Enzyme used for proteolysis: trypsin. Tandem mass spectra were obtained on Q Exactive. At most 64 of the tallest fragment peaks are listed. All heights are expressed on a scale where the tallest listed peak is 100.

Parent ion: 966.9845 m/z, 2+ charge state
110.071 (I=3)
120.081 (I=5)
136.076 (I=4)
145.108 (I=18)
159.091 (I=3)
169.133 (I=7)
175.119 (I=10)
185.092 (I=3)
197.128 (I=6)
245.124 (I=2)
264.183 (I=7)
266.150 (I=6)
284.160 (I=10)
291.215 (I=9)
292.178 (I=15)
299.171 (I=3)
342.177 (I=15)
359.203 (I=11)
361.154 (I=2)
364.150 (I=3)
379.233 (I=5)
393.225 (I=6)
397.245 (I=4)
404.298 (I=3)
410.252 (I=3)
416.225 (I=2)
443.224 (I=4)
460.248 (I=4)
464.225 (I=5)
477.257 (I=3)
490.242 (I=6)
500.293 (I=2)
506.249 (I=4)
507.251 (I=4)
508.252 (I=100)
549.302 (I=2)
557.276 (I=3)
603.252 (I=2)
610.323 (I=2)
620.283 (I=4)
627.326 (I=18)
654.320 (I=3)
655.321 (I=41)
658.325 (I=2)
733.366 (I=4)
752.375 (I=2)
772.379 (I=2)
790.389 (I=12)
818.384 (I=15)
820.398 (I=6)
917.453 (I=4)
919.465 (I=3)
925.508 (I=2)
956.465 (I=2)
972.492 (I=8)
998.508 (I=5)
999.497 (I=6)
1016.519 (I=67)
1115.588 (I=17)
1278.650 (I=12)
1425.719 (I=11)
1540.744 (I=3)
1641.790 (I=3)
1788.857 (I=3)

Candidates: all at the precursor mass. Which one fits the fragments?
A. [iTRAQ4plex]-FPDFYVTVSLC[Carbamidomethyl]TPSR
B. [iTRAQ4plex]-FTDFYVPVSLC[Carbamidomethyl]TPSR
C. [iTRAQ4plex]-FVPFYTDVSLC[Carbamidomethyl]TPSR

Which one? B, [iTRAQ4plex]-FTDFYVPVSLC[Carbamidomethyl]TPSR. Totals of matched b and y ions: 9 for A, 19 for B and 9 for C.

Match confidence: secure, 99%
Interpreted peaks: y1 at 175.12, y3 at 359.20, y4 at 460.25, y5 at 620.28, y6 at 733.37, y7 at 820.40, y8 at 919.47, y9 at 1016.52, y10 at 1115.59, y11 at 1278.65, y12 at 1425.72, y13 at 1540.74, y14 at 1641.79, b1 at 292.18, b2 at 393.23, b3 at 508.25, b4 at 655.32, b5 at 818.38, b6 at 917.45, y2-17 at 245.12, y3-17 at 342.18, y4-17 at 443.22, y5-17 at 603.25, y9-18 at 998.51, y9-17 at 999.50, b3-18 at 490.24, a1 at 264.18, a4 at 627.33, a5 at 790.39, internal-VP-28 at 169.13, internal-PS at 185.09, internal-VP at 197.13, internal-PVS-18 at 266.15, internal-PVS at 284.16, internal-SLC[Carbamidomethyl] at 361.15, internal-TDF at 364.15, internal-PVSL at 397.25, internal-PVSLC[Carbamidomethyl] at 557.28, internal-PVSLC[Carbamidomethyl]T at 658.33, imm F at 120.08, imm Y at 136.08, cleaved tag at 145.11